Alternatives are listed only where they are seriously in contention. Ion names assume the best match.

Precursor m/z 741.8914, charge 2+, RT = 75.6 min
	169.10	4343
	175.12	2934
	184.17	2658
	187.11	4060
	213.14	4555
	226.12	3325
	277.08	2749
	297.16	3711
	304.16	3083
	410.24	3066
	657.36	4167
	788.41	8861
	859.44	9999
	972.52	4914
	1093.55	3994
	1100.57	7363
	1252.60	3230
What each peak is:
175.12	y1
657.36	y6
788.41	y7
859.44	y8
972.52	y9
1100.57	y11
187.11	a2
169.10	int(PA)
226.12	int(PQ)
297.16	int(APQ)
410.24	int(PAGAL)
Match: DVPAGALAMSVAPQR, probability 0.90
PTMs: none
Matched intensity: 74%
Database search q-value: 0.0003

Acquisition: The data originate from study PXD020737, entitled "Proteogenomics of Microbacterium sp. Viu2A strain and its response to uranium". The sample derives from Microbacterium sp. Sample conditions: strain: Viu2A. Protease used: trypsin. Tandem mass spectra were obtained on Q Exactive HF.